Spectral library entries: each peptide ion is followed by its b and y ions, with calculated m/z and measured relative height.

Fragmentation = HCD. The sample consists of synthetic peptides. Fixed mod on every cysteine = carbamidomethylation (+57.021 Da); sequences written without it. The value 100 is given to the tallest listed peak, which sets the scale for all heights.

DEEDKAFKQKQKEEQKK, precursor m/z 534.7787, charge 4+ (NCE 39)
(147.113,91) y1
(245.077,100) b2
(275.208,29) y2
(374.119,10) b3
(395.227,10) y6(2+)
(403.266,13) y3
(434.589,8) y10(3+)
(459.256,12) y7(2+)
(483.612,10) y11(3+)
(489.146,7) b4
(507.291,16) y12(3+)
(523.304,28) y8(2+)
(532.309,28) y4
(546.254,5) b9(2+)
(549.990,33) y13(3+)
(587.333,28) y9(2+)
(588.332,50) y14(3+)
(631.346,55) y15(3+)
(651.380,36) y10(2+)
(661.352,46) y5
(664.001,9) b16(3+)
(674.360,15) y16(3+)
(688.278,14) b6
(724.915,40) y11(2+)
(760.433,61) y12(2+)
(789.446,35) y6
(824.481,10) y13(2+)
(917.505,21) y7
(1045.600,10) y8
(1173.659,6) y9

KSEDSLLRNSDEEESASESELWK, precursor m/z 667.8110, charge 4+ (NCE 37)
(147.113,61) y1
(216.134,11) b2
(333.192,86) y2
(446.276,24) y3
(460.204,22) b4
(465.256,6) b8(2+)
(547.236,18) b5
(575.319,19) y4
(623.307,75) b11(2+)
(660.320,13) b6
(662.351,68) y5
(670.308,7) y17(3+)
(687.828,81) b12(2+)
(752.350,81) b13(2+)
(773.404,27) b7
(791.393,42) y6
(816.871,38) b14(2+)
(860.387,23) b15(2+)
(878.425,100) y7
(895.906,10) b16(2+)
(949.463,25) y8
(1036.495,20) y9
(1245.607,9) b11

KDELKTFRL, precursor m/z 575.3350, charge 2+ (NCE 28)
(132.102,28) y1
(244.129,29) b2
(288.203,6) y2
(373.172,25) b3
(435.271,14) y3
(453.774,23) y7(2+)
(486.256,18) b4
(509.788,35) b8(2+)
(511.287,72) y8(2+)
(536.319,67) y4
(614.351,16) b5
(664.414,75) y5
(777.498,44) y6
(906.541,50) y7
(1021.568,100) y8